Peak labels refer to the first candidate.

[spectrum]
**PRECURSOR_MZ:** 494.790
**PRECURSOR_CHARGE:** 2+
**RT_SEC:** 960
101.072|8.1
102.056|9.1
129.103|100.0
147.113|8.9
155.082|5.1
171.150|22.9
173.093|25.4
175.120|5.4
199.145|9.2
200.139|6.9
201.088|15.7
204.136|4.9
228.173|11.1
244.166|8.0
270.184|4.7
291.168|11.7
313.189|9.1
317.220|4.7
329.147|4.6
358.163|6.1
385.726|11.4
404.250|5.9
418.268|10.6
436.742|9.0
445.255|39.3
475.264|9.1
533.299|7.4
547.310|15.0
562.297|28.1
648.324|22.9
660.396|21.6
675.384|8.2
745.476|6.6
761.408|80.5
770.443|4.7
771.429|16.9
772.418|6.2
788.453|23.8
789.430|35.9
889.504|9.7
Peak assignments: 147.113 y1 | 204.136 y2 | 291.168 y3 | 404.250 y4 | 533.299 y5 | 648.324 y6 | 761.408 y7 | 889.504 y8 | 445.255 y8^2 | 228.173 b2 | 129.103 y1-18 | 436.742 y8-17^2 | 358.163 LDE internal | 102.056 imm E
Candidate: VKLDELSGK
Confidence: high
Mods: none
Intensity explained: 50%
Cleavages seen: 8 of 8
Neutral mass: 987.565 Da
Looks chimeric with: VVNISGGVSR (2+), giving 175.120 y1 | 199.145 b2 | 313.189 b3 | 475.264 y5 | 562.297 y6 | 675.384 y7 | 789.430 y8

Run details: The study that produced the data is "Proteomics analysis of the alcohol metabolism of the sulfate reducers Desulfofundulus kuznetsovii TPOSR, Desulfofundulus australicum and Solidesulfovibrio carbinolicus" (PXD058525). Experimental condition: material: cells; genotype: wild type; treatment: electron donor: methanol; dose: 20 mM; medium: sulfate basal medium with cobalt and vitamin B12; time: mid-exponential phase. Digested with trypsin. Acquired on Orbitrap Exploris 480 with HCD.